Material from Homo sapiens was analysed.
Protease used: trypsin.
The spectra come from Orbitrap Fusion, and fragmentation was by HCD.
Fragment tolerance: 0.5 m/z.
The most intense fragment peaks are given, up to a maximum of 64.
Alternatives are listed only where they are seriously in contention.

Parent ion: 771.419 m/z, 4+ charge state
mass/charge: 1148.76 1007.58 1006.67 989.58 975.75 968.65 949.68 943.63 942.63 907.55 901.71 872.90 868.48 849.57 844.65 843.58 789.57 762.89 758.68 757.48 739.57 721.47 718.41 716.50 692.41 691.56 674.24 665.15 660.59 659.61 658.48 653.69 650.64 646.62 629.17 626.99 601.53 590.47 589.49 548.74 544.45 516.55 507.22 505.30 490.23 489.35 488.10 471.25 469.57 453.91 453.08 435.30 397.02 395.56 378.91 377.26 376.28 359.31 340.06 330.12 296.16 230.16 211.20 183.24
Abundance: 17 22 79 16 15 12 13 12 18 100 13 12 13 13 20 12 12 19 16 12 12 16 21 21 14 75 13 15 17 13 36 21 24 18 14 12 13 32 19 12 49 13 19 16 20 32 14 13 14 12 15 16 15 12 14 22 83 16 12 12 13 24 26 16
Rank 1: [+229.1629]-M[+15.9949]C[+57.0215]LAADVPLIESGTAGYLGQVTTIK[+229.1629]
Certainty: very high
Could also be: none
Modified residues: a TMT 6/10/11-plex tag on the N-terminus, oxidation on M1, carbamidomethylation on C2 and a TMT 6/10/11-plex tag on K25; Chemical formula: C130[13C]8H230N30[15N]2O42S2; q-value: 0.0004; Species: Homo sapiens
Identified fragments: y1-NH3 at 359.31, y1 at 376.28, y2 at 489.35, y3 at 590.47, y4 at 691.56, y4 isotope at 692.41, b4 at 721.47, b6 at 907.55, y7 at 975.75, b7 at 1006.67, b7 isotope at 1007.58